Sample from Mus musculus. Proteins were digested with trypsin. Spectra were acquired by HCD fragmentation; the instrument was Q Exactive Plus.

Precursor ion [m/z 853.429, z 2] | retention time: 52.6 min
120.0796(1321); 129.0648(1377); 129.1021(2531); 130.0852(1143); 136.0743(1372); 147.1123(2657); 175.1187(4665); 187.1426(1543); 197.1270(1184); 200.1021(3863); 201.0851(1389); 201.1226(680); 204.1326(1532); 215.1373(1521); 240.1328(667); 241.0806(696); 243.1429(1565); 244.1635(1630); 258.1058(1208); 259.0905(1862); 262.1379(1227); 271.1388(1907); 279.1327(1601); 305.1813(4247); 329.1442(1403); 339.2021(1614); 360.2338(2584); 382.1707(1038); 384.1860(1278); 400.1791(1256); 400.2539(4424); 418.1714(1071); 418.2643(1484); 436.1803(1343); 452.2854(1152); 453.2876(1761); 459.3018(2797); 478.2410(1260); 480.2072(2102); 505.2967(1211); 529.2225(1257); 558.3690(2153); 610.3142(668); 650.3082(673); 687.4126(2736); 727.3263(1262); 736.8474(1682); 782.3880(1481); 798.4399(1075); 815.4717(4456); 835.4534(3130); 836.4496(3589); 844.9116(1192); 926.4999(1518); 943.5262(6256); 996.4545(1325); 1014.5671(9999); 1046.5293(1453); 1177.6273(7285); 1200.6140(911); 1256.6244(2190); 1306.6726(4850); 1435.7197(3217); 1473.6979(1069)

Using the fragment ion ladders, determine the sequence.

Precursor m/z 853.429, charge 2+, neutral mass 1704.843 Da.

y series, C-terminal residue first, counted from water plus a proton (19.018):
y1 175.1187: +156.1009 = R
y2 360.2338: +185.1151 = K(+57.02)
y3 459.3018: +99.0680 = V
y4 558.3690: +99.0672 = V
y5 687.4126: +129.0436 = E
y6 815.4717: +128.0591 = Q
y7 943.5262: +128.0545 = Q
y8 1014.5671: +71.0409 = A
y9 1177.6273: +163.0602 = Y
y10 1306.6726: +129.0453 = E
y11 1435.7197: +129.0471 = E
MH+ exceeds the last y ion by 270.13, corresponding to tentatively N + R, order unknown

Start at 1.007 (a proton) and follow the b series from the N-terminus:
b? 200.1021: +199.0948 = tentatively A + Q, order unknown
b? 271.1388: +71.0367 = A
b? 400.1791: +129.0403 = E
b? 529.2225: +129.0434 = E

Result: (199.0948 Da)AEEYAQQEVVK[+57.0215]R, incomplete where a mass is shown.

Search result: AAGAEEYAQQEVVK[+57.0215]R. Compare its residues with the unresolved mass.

199.0948: AAG, 199.096 by calculation
Total: 1704.843 Da calculated, 1704.843 Da from the precursor.

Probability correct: 0.90
Peak labels: 1014.5671 y8 | 1177.6273 y9 | 943.5262 y7 | 1306.6726 y10 | 175.1187 y1 | 815.4717 y6 | 200.1021 b3 | 1435.7197 y11 | 459.3018 y3 | 687.4126 y5 | 360.2338 y2 | 558.3690 y4 | 271.1388 b4 | 259.0905 internal EE | 243.1429 a4 | 926.4999 y7-NH3 | 782.3880 y13 2+ | 329.1442 internal AGAE | 201.0851 internal AE | 129.0648 internal AG | 136.0743 Y immonium | 529.2225 b6 | 400.1791 b5 | 258.1058 internal QE | 844.9116 precursor-NH3 2+ | 798.4399 y6-NH3 | 382.1707 b5-H2O | 241.0806 internal EE-H2O